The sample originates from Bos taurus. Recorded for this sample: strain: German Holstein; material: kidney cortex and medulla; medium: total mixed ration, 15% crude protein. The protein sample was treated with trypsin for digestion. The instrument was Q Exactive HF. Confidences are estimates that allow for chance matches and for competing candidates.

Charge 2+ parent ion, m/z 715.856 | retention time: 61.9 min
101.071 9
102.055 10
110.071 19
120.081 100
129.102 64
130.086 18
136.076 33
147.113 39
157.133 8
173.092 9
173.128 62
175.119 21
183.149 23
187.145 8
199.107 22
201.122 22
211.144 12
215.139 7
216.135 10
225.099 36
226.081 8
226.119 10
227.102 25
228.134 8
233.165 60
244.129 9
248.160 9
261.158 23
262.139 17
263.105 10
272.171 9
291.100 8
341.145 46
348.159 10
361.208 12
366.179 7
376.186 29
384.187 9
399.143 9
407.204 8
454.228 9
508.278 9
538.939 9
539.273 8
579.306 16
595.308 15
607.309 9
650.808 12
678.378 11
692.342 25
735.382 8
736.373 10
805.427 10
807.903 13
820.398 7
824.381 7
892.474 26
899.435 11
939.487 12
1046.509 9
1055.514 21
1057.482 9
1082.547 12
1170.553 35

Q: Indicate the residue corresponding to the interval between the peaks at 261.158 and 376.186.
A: The gap amounts to 115.028; the matching residue is aspartate (D) at residue mass 115.027.

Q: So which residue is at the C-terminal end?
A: K (lysine).

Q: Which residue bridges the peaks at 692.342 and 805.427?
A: Peak-to-peak difference 113.085; matches leucine or isoleucine (L/I), residue mass 113.084.

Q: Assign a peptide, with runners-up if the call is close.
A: FLDYSISDEITK
Confidence: 0.99
Close rivals: none in contention

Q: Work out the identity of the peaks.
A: 102.055 = imm. E; 120.081 = imm. F; 129.102 = y(1)-H2O; 130.086 = y(1)-NH3; 136.076 = imm. Y; 147.113 = y(1); 233.165 = a(2); 248.160 = y(2); 261.158 = b(2); 376.186 = b(3); 692.342 = y(6); 805.427 = y(7); 892.474 = y(8); 1055.514 = y(9); 1170.553 = y(10)

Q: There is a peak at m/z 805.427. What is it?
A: m/z 805.427 corresponds to y(7), i.e. the last 7 residues (ISDEITK), charge 1+.